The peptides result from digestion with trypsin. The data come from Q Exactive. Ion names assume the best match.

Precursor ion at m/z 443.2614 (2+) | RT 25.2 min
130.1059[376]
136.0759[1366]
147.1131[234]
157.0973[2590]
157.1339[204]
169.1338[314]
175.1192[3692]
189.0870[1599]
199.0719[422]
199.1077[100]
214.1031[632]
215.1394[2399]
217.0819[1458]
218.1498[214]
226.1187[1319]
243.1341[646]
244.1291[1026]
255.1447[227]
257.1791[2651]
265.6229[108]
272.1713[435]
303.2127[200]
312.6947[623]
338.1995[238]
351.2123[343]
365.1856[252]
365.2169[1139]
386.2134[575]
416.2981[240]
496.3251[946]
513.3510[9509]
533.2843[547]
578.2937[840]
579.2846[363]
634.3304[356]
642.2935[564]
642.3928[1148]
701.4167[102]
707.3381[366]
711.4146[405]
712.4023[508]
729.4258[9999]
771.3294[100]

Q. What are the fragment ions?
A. y1 175.1192; y2 303.2127; y3 416.2981; y4 513.3510; y4++ 257.1791; y5 642.3928; y6 729.4258; y6++ 365.2169; b2 157.0973; b3 244.1291; y4-NH3 496.3251; y5-H2O++ 312.6947; y6-NH3 712.4023; b3-H2O 226.1187; internal-SE-CO 189.0870; internal-SE-H2O 199.0719; internal-SE 217.0819

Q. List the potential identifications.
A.
#1 GVSEPLKR	99%

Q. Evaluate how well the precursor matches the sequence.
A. Computed m/z 443.2613, giving +0.3 ppm error.

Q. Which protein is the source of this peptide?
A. Myeloperoxidase (MPO, P05164), residues 646 to 653.